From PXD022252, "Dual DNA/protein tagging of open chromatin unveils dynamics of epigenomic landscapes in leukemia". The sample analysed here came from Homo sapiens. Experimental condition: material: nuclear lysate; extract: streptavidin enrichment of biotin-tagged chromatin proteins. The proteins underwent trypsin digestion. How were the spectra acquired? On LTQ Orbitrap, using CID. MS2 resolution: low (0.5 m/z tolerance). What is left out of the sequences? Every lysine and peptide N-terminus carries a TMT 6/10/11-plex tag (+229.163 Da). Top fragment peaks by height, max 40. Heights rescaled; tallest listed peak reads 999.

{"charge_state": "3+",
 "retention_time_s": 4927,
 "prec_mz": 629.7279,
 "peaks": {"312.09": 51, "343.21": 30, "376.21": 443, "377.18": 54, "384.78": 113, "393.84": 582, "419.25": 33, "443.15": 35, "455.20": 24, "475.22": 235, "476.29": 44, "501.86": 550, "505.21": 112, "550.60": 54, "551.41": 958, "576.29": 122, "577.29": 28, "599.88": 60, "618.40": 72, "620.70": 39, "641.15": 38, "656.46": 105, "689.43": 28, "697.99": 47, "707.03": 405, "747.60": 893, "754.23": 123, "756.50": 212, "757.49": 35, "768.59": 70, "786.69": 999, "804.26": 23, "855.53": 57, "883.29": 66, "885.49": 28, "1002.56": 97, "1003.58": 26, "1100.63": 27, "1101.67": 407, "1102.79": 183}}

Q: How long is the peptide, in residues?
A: The peptide has 13 residues.

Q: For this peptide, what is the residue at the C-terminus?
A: Residue: lysine (K).

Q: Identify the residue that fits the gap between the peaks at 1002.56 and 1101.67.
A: Peak-to-peak difference 99.11; matches valine (V), residue mass 99.07.

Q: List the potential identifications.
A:
1. IPNTSLFVPLTVK, firm, 99%

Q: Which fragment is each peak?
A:
- b1, 343.21
- y1, 376.21
- y1 isotope, 377.18
- y5 2+, 393.84
- b6-H2O 2+, 419.25
- y2, 475.22
- y2 isotope, 476.29
- b7 2+, 501.86
- b8 2+, 551.41
- y3, 576.29
- y3 isotope, 577.29
- b9 2+, 599.88
- b10 2+, 656.46
- y4, 689.43
- b11-H2O 2+, 697.99
- b11 2+, 707.03
- b12-H2O 2+, 747.60
- b12 2+, 756.50
- y5-H2O, 768.59
- y5, 786.69
- b6, 855.53
- y6, 885.49
- b7, 1002.56
- b7 isotope, 1003.58
- b8, 1101.67
- b8 isotope, 1102.79

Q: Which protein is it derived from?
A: ATP-dependent RNA helicase SUPV3L1, mitochondrial (SUPV3L1, Q8IYB8), residues 58 to 70.

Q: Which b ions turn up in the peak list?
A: b1, b6, b7, b8, b9, b10, b11 and b12.

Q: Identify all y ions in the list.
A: y1, y2, y3, y4, y5 and y6.